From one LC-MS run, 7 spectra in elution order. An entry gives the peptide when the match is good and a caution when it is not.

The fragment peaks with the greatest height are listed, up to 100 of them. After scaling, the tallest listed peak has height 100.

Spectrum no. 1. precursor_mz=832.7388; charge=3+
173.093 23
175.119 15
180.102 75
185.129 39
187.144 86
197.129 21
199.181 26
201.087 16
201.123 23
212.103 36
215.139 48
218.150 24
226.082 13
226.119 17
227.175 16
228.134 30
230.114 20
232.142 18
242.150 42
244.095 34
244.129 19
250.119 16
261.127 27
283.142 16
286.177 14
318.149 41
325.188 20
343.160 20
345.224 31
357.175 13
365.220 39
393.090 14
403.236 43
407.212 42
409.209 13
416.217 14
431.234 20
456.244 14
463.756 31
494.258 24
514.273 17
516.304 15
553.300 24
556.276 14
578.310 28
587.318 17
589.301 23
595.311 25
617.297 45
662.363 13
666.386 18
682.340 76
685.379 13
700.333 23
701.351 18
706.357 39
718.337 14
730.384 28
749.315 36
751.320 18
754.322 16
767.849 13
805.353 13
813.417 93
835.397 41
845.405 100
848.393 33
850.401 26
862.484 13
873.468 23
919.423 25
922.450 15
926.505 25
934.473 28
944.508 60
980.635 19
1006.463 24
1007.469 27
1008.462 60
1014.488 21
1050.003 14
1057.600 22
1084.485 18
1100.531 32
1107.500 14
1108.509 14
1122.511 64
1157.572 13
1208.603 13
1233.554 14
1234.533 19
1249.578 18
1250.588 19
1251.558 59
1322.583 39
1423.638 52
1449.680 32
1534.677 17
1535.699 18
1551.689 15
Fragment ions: 218.15 = y2, 365.22 = y3, 494.26 = y4, 595.31 = y5, 682.34 = y6, 845.41 = y7, 1008.46 = y8, 1122.51 = y9, 1251.56 = y10, 1322.58 = y11, 1423.64 = y12, 1551.69 = y13, 261.13 = b2, 318.15 = b3, 431.23 = b4, 617.30 = b6, 730.38 = b7, 944.51 = b9, 201.12 = y2-NH3, 1233.55 = y10-H2O, 1234.53 = y10-NH3, 1534.68 = y13-NH3, 767.85 = y13-NH3 2+, 197.13 = b2-CH4SO, 553.30 = b6-CH4SO, 666.39 = b7-CH4SO, 813.42 = b8-H2O, 926.51 = b9-H2O, 403.24 = a4, 589.30 = a6, 228.13 = internal GIG, 357.18 = internal GIGE
Best match: IM[Oxidation]GIGELTIQTAENYYSTEFAK isolated at M+1
Reliability: 99%
Modified residues: oxidation on M2 | Elemental formula: C111H171N25O38S | Share of listed intensity explained: 42% | Neutral mass: 2495.195 Da (M+1 peak) | Residues whose order the peaks leave open: I1-M2, G5-E6, T8-I9, A21-K22

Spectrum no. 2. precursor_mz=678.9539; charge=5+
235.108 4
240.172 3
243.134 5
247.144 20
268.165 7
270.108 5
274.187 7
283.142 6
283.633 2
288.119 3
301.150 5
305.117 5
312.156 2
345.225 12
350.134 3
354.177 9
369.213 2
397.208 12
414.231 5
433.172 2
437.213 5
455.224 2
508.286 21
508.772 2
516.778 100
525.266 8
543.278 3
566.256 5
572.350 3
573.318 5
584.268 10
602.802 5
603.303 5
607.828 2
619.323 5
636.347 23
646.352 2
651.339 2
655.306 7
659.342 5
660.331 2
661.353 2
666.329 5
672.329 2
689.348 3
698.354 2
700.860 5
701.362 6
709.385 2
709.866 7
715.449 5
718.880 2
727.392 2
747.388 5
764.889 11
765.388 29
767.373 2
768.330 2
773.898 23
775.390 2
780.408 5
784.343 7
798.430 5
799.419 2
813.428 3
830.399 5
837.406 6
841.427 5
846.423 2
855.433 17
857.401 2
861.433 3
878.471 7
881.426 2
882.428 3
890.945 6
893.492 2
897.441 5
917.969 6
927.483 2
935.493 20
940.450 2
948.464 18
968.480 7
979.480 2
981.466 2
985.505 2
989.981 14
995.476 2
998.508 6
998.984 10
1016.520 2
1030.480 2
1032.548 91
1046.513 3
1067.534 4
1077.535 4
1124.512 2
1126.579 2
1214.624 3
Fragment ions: 274.19 = y2, 345.23 = y3, 508.29 = y4, 636.35 = y5, 765.39 = y6, 878.47 = y7, 935.49 = y8, 1032.55 = y9, 516.78 = y9 2+, 573.32 = y10 2+, 247.14 = b2, 701.36 = b8, 830.40 = b9, 1030.48 = b11, 619.32 = y5-NH3, 235.11 = internal YA, 243.13 = internal EL, 268.17 = internal LPG, 270.11 = internal ADT-H2O, 283.14 = internal PGAG, 288.12 = internal ADT, 301.15 = internal AGAT, 350.13 = internal YAD, 354.18 = internal PGAGA, 369.21 = internal TLPG, 397.21 = internal PGLE, 455.22 = internal PGAGAT, 525.27 = internal PGLEQ
Best match: FVPGAGATEAELAVHLTQYADTLPGLEQYAVR isolated at M+3
Reliability: 90%
Modified residues: none | Elemental formula: C153H235N39O48 | Share of listed intensity explained: 56% | Neutral mass: 3389.733 Da (M+3 peak) | Residues whose order the peaks leave open: F1-V2, P3-T8, A10-E11, L12-T22, V31-R32

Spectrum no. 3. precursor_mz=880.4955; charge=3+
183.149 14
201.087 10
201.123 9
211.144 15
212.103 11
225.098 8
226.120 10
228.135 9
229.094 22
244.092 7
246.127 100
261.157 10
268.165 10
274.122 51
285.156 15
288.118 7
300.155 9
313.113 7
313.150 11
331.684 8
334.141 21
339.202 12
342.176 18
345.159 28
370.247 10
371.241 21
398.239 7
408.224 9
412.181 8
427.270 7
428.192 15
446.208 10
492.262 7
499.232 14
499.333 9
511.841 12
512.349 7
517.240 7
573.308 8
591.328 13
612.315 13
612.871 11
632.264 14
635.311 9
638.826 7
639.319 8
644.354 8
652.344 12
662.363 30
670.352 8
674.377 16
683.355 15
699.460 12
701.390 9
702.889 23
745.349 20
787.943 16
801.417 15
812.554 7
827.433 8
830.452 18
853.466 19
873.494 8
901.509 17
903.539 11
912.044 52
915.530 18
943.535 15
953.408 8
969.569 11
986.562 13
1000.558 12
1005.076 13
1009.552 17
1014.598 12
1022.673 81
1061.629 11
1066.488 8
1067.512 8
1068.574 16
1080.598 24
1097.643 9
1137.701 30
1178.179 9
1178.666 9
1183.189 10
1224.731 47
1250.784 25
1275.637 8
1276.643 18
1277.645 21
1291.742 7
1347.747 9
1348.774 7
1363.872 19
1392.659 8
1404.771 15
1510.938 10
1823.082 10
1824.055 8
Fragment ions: 371.24 = y3, 499.33 = y4, 1022.67 = y9, 511.84 = y9 2+, 1137.70 = y10, 1250.78 = y11, 1363.87 = y12, 1510.94 = y13, 1823.08 = y16, 912.04 = y16 2+, 1005.08 = y18 2+, 1183.19 = y22 2+, 274.12 = b2, 345.16 = b3, 446.21 = b4, 517.24 = b5, 903.54 = y16-NH3 2+, 428.19 = b4-H2O, 499.23 = b5-H2O, 612.32 = b6-H2O, 683.36 = b7-H2O, 246.13 = a2, 300.16 = internal LAD, 313.15 = internal PNT, 573.31 = internal PNTFL
Best match: C[Carbamidomethyl]IATALADPNTFLLDPLLSLKPVR isolated at M+1
Reliability: 99%
Modified residues: carbamidomethylation on C1 | Elemental formula: C120H200N30O34S | Share of listed intensity explained: 38% | Neutral mass: 2638.465 Da (M+1 peak) | Residues whose order the peaks leave open: C1-I2, A7-D8, P9-T11, P16-L20, P22-R24

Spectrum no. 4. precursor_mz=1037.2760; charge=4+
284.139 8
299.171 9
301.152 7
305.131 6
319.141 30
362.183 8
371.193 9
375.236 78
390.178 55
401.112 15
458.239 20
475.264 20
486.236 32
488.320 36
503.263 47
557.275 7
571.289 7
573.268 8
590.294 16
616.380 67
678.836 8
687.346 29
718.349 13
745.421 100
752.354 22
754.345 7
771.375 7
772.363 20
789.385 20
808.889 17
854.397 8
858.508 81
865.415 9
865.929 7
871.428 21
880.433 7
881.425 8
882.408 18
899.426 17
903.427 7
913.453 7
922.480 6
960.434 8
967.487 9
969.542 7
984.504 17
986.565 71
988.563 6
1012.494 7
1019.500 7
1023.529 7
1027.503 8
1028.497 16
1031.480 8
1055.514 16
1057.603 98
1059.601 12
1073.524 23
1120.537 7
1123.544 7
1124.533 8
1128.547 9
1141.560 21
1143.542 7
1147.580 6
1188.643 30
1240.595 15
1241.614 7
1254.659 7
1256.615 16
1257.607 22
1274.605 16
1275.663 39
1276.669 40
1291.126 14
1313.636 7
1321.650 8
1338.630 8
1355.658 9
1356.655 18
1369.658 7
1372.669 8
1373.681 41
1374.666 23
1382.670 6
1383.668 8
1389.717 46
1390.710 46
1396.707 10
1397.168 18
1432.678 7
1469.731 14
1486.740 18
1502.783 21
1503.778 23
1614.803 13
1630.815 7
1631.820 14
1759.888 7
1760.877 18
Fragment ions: 375.24 = y3, 488.32 = y4, 616.38 = y5, 745.42 = y6, 858.51 = y7, 986.57 = y8, 1057.60 = y9, 1188.64 = y10, 1275.66 = y11, 1390.71 = y12, 1503.78 = y13, 1631.82 = y14, 1760.88 = y15, 319.14 = b3, 390.18 = b4, 503.26 = b5, 590.29 = b6, 718.35 = b7, 789.39 = b8, 903.43 = b9, 1073.52 = b11, 1274.61 = b13, 1373.68 = b14, 1486.74 = b15, 1614.80 = b16, 969.54 = y8-NH3, 1372.67 = y12-H2O, 687.35 = y12-NH3 2+, 486.24 = b5-NH3, 573.27 = b6-NH3, 771.38 = b8-H2O, 772.36 = b8-NH3, 1055.51 = b11-H2O, 1143.54 = b12-NH3, 1256.62 = b13-H2O, 1257.61 = b13-NH3, 1355.66 = b14-H2O, 1356.66 = b14-NH3, 1469.73 = b15-NH3, 362.18 = a4, 475.26 = a5, 299.17 = internal NAL, 301.15 = internal SNV, 371.19 = internal IEQ, 1276.67 = y11 M+1
Best match: GFNALSQANGLSNVIQSNNLNNIEQLN[Deamidated]SMAQLEQIISR isolated at M+2
Reliability: 30%
Other contenders: GFNALSQANGLSNVIQSNN[Deamidated]LNNIEQLNSMAQLEQIISR isolated at M+2, probability 10%; GFNALSQANGLSNVIQSNNLN[Deamidated]NIEQLNSMAQLEQIISR isolated at M+2, probability 10%; GFNALSQANGLSNVIQSN[Deamidated]NLNNIEQLNSMAQLEQIISR isolated at M+2, probability 10%
Neutral mass: 4145.075 Da (M+2 peak)

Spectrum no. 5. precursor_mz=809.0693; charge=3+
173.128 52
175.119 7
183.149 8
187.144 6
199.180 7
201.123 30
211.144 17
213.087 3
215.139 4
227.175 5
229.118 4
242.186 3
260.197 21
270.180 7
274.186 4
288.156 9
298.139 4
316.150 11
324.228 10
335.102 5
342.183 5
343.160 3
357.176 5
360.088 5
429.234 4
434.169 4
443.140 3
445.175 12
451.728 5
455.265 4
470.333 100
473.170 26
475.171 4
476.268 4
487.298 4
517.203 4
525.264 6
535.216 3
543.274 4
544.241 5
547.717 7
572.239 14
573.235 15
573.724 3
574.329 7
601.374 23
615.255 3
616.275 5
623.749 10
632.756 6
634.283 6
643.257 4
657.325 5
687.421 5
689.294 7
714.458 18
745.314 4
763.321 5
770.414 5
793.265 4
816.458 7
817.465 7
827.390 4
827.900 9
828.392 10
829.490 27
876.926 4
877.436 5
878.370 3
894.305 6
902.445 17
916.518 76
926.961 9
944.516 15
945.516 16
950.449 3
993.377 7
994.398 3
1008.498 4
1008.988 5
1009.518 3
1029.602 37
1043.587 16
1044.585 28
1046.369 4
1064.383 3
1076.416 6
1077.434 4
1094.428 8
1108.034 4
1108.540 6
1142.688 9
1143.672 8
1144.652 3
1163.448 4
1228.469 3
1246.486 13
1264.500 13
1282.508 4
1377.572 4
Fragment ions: 260.20 = y2, 187.14 = y3 2+, 470.33 = y4, 601.37 = y5, 714.46 = y6, 829.49 = y7, 916.52 = y8, 1029.60 = y9, 1142.69 = y10, 201.12 = b2, 288.16 = b3, 535.22 = b5, 634.28 = b6, 763.32 = b7, 993.38 = b9, 1094.43 = b10, 1282.51 = b12, 242.19 = y2-H2O, 357.18 = b4-H2O, 517.20 = b5-H2O, 616.28 = b6-H2O, 745.31 = b7-H2O, 1076.42 = b10-H2O, 1163.45 = b11-H2O, 1264.50 = b12-H2O, 1377.57 = b13-H2O, 173.13 = a2, 183.15 = internal PL-CO, 199.18 = internal LL-CO, 211.14 = internal PL, 215.14 = internal TL, 227.18 = internal LL, 229.12 = internal VE, 298.14 = internal LSD-H2O, 316.15 = internal LSD, 324.23 = internal PLI, 335.10 = internal SSC[Carbamidomethyl], 342.18 = internal LMP, 429.23 = internal LLSD, 434.17 = internal SSC[Carbamidomethyl]V, 455.27 = internal LMPL
Best match: SISSC[Carbamidomethyl]VEDDTSTLLSDLMPLIK isolated at M+1
Reliability: 99%
Modified residues: carbamidomethylation on C5 | Elemental formula: C102H174N24O39S2 | Share of listed intensity explained: 58% | Neutral mass: 2424.186 Da (M+1 peak) | Residues whose order the peaks leave open: S1-I2, S4-C5, S11-T12, I21-K22

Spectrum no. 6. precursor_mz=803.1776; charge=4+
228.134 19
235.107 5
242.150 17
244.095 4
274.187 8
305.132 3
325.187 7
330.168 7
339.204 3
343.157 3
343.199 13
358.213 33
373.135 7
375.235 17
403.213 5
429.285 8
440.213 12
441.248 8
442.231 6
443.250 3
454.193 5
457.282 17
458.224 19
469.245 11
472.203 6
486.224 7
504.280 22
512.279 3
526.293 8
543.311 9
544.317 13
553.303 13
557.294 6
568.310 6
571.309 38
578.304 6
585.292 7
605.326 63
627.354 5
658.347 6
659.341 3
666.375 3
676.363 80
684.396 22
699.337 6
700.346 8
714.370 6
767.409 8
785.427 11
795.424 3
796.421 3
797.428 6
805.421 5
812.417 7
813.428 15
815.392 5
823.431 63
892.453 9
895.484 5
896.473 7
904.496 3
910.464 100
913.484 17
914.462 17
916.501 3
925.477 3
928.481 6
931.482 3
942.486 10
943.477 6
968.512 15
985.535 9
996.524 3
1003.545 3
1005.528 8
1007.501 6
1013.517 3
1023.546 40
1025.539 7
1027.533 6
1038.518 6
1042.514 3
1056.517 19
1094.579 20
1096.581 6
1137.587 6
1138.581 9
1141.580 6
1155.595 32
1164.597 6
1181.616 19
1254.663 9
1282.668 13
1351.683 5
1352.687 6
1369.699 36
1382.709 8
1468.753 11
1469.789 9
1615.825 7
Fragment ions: 274.19 = y2, 375.24 = y3, 504.28 = y4, 605.33 = y5, 676.36 = y6, 823.43 = y7, 910.46 = y8, 1023.55 = y9, 512.28 = y9 2+, 1094.58 = y10, 1181.62 = y11, 1282.67 = y12, 1369.70 = y13, 1468.75 = y14, 1615.83 = y15, 913.48 = y17 2+, 242.15 = b3, 343.20 = b4, 458.22 = b5, 571.31 = b6, 684.40 = b7, 813.43 = b8, 942.49 = b9, 1056.52 = b10, 1155.60 = b11, 1254.66 = b12, 1382.71 = b13, 358.21 = y3-NH3, 658.35 = y6-H2O, 659.34 = y6-NH3, 330.17 = y6-NH3 2+, 805.42 = y7-H2O, 403.21 = y7-H2O 2+, 892.45 = y8-H2O, 1005.53 = y9-H2O, 1164.60 = y11-NH3, 1351.68 = y13-H2O, 1352.69 = y13-NH3, 904.50 = y17-H2O 2+, 968.51 = y18-H2O 2+, 325.19 = b4-H2O, 440.21 = b5-H2O, 553.30 = b6-H2O, 666.38 = b7-H2O, 795.42 = b8-H2O, 1038.52 = b10-H2O, 1137.59 = b11-H2O, 1138.58 = b11-NH3, 543.31 = a6, 228.13 = internal VQ, 235.11 = internal SF, 244.10 = internal EN, 339.20 = internal QPL, 373.14 = internal EEN, 441.25 = internal NVVQ, 442.23 = internal ENVV, 443.25 = internal ITDI, 457.28 = internal PLFV, 472.20 = internal EENV, 544.32 = internal PLFVS, 796.42 = b8-H2O M+1, 797.43 = b8-H2O M+2
Best match: GAITDILEENVVQPLFVSTSALSFATETVR isolated at M+2
Reliability: 99%
Modified residues: none | Elemental formula: C143H231N35O48 | Share of listed intensity explained: 81% | Neutral mass: 3208.681 Da (M+2 peak) | Residues whose order the peaks leave open: G1-I3, P14-L15, V29-R30

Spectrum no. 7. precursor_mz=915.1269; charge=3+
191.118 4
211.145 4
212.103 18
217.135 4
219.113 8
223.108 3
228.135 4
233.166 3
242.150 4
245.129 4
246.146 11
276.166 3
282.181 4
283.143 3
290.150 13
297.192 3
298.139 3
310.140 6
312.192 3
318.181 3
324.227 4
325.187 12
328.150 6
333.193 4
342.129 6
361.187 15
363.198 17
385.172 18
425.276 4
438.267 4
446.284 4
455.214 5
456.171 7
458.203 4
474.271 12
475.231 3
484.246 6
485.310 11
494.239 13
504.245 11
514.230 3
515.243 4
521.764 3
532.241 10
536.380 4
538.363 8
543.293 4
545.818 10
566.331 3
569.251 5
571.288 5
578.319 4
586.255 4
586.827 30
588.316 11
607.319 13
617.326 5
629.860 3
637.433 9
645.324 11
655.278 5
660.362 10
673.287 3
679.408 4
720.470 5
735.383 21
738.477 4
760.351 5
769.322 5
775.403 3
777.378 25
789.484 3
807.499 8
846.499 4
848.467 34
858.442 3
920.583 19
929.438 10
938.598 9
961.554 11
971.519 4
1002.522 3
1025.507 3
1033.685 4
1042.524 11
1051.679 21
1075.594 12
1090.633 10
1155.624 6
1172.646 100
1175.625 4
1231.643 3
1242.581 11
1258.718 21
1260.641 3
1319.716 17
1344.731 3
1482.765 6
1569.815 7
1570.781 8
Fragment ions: 276.17 = y2, 363.20 = y3, 494.24 = y4, 607.32 = y5, 735.38 = y6, 848.47 = y7, 961.55 = y8, 1075.59 = y9, 1172.65 = y10, 586.83 = y10 2+, 1319.72 = y11, 660.36 = y11 2+, 1569.82 = y13, 219.11 = b2, 290.15 = b3, 361.19 = b4, 474.27 = b5, 588.32 = b6, 929.44 = b9, 1042.52 = b10, 1155.62 = y10-NH3, 578.32 = y10-NH3 2+, 571.29 = b6-NH3, 1242.58 = b12-H2O, 191.12 = a2, 333.19 = a4, 212.10 = internal NP, 217.14 = internal FP-CO, 228.14 = internal IN, 242.15 = internal LQ, 245.13 = internal FP, 325.19 = internal INP, 342.13 = internal PED, 455.21 = internal PEDL, 456.17 = internal NPED, 566.33 = internal PNILQ, 586.26 = internal PEDLM, 673.29 = internal PEDLMS
Best match: FAAAINPEDLMSYFPNILQLMSTR isolated at M+1
Reliability: 99%
Modified residues: none | Elemental formula: C124H192N30O36S2 | Share of listed intensity explained: 55% | Neutral mass: 2742.359 Da (M+1 peak) | Residues whose order the peaks leave open: F1-A2, P7-D9, S12-Y13, T23-R24

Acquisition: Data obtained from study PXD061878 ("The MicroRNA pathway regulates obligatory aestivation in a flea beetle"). The sample derives from Psylliodes chrysocephalus. Sample conditions: material: whole body, adult females (pool of 4). Digestion enzyme: trypsin. The mass spectrometer used was Q Exactive, with HCD as the fragmentation method.